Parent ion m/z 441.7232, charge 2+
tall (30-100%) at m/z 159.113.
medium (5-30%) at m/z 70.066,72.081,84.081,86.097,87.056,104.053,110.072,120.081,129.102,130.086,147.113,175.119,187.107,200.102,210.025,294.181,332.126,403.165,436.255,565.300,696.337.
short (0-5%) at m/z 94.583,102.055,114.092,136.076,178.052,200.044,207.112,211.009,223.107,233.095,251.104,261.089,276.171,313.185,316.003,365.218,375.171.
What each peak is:
a2 159.113
y6 696.337
Imm-V 72.081
y1-H2O 129.102
Imm-K-NH3 84.081
Imm-F 120.081
b2 187.107
y2 294.181
y1 147.113
Imm-M 104.053
y4 436.255
y5 565.300
y1-NH3 130.086
MEAA internal 403.165
MEA internal 332.126
y3 365.218
ME internal 261.089
Imm-E 102.055
ME-CO internal 233.095
y2-H2O 276.171
Best hit: SVMEAAFK (99%)
Mods: none
Formula: C39H63N9O12S
Calculated monoisotopic mass: 881.4317 Da
Precursor error: +0.2 ppm
Backbone bonds with an ion: 6 of 7
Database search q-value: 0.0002
Source protein: Myosin heavy chain 95F (jar, Q01989)
Neutral mass: 881.432 Da

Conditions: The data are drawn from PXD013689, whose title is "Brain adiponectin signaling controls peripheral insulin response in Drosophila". The biological material was derived from Drosophila melanogaster. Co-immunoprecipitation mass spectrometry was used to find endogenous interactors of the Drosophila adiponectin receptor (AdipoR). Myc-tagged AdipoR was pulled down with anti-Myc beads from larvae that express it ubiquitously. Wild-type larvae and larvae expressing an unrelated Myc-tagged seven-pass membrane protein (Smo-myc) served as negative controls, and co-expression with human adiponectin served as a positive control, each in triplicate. The sample: material: whole larvae lysate; extract: anti-Myc immunoprecipitation. Protein digestion was performed with trypsin. MS/MS acquired on Q Exactive.